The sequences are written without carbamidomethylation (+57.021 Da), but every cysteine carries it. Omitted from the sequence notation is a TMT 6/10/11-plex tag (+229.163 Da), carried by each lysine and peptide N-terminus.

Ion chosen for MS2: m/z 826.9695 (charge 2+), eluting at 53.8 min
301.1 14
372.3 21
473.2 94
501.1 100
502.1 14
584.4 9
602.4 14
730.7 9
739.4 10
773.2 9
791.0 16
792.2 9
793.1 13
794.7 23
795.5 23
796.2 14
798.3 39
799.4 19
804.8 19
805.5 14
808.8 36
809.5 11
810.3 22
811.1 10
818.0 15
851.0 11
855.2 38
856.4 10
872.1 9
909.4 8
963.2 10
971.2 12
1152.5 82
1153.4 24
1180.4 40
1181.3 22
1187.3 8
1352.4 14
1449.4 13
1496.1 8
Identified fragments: {"301.1": "b1", "372.3": "b2", "473.2": "y2 or a3", "501.1": "b3", "502.1": "b3 isotope", "602.4": "y3", "798.3": "y5", "799.4": "y5 isotope", "818.0": "precursor-H2O²⁺", "855.2": "b6", "909.4": "y6-H2O", "1152.5": "y8", "1153.4": "y8 isotope", "1180.4": "b9", "1181.3": "b9 isotope", "1352.4": "y10"}
Assignment: AAEPQEPVEPK
Certainty: very strong
Elemental formula: C68[13C]8H123N15[15N]2O23; Calculated mass: 1651.9187 Da; Explained intensity: 63%; Backbone bonds with an ion: 6 of 10; Source protein: G/T mismatch-specific thymine DNA glycosylase (Tdg, P56581); Neutral mass: 1651.924 Da

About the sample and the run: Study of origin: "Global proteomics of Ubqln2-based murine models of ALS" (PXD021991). Species listed for the study: Homo sapiens and Mus musculus. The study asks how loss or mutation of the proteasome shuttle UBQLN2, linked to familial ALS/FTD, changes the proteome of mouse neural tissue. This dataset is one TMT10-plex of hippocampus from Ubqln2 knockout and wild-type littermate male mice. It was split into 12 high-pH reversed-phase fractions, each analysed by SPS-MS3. The sample: material: hippocampus; tmt channels: Ubqln2 knockout and wild type littermates mixed; method: TMT10-plex SPS-MS3, Orbitrap Fusion; fraction: 6. Protease: trypsin. Ions fragmented via CID. Expect fragment mass errors of up to 0.5 m/z.